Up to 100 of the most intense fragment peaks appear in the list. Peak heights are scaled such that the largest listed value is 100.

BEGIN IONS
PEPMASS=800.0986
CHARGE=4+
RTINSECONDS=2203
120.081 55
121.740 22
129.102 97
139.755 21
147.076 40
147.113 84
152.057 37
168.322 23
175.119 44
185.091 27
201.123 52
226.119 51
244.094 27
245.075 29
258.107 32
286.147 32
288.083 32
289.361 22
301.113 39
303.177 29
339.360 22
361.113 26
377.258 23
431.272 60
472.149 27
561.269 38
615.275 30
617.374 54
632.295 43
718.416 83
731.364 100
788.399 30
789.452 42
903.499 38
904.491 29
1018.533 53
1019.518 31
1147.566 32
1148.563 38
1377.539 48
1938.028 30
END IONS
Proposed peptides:
#1 KSSGNSAVGDDDEDIEMNDAEDNATSVKQR - 90%
Mods: none
Formula: C124H201N39O58S
Mass error: -1.4 ppm
Intensity explained: 53%
Bond coverage: 14 of 29
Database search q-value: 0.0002
Order not fixed by the main ion series: K1-S6, D10-D14, I15-A20, S26-V27
Fragment ions:
| m/z | ion |
|---|---|
| 175.119 | y1 +R |
| 303.177 | y2 +Q |
| 431.272 | y3 +K |
| 617.374 | y5 +SV |
| 718.416 | y6 +T |
| 789.452 | y7 +A |
| 903.499 | y8 +N |
| 1018.533 | y9 +D |
| 1147.566 | y10 +E |
| 561.269 | b6 |
| 632.295 | b7 +A |
| 731.364 | b8 +V |
| 788.399 | b9 +G |
| 1377.539 | b14 |
| 286.147 | y2-NH3 |
| 615.275 | b7-NH3 |
| 245.075 | internal DE |
| 288.083 | internal GDD |
| 301.113 | internal NDA |
| 1148.563 | y10 13C |

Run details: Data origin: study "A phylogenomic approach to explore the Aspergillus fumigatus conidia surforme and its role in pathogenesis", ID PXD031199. enzyme=trypsin. What were the spectra measured on? Q Exactive HF.